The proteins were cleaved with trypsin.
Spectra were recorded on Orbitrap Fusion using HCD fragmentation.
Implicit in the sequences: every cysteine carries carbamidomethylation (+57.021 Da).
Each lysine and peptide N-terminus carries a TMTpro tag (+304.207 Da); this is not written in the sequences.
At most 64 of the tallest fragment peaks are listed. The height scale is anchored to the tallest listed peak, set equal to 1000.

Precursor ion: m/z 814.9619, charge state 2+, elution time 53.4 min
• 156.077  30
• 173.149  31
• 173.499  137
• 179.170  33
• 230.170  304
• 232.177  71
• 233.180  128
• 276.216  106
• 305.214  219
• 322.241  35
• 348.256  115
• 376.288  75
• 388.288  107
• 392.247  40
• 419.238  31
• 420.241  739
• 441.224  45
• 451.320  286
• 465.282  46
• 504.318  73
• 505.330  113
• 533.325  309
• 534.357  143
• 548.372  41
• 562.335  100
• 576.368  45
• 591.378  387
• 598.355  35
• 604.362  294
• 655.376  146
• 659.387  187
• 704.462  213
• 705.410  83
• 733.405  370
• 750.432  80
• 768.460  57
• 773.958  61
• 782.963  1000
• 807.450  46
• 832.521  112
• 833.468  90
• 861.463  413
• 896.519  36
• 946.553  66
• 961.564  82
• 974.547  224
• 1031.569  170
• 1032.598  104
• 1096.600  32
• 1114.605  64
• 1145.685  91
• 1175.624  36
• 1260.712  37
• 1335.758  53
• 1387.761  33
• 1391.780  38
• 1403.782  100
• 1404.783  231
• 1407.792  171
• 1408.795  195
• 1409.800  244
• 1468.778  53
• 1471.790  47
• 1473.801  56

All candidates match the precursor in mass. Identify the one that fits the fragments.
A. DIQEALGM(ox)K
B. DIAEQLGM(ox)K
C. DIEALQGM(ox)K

The answer is DIAEQLGM(ox)K, option B. For the b and y ions, the match counts are 10 for A, 13 for B and 10 for C.

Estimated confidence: 0.99
Marked peaks: cleaved tag = 305.214, a1 = 392.247, b1 = 420.241, y1 = 451.320, a2 = 505.330, b2 = 533.325, y2-CH4SO = 534.357, a3 = 576.368, y3-CH4SO = 591.378, y2 = 598.355, b3 = 604.362, y3 = 655.376, y4-CH4SO = 704.462, a4 = 705.410, b4 = 733.405, y4 = 768.460, precursor-CH4SO 2+ = 782.963, y5-CH4SO = 832.521, a5 = 833.468, b5 = 861.463, y5 = 896.519, a6 = 946.553, y6-CH4SO = 961.564, b6 = 974.547, b7 = 1031.569, y7-CH4SO = 1032.598, y7 = 1096.600, b8-CH4SO = 1114.605, y8-CH4SO = 1145.685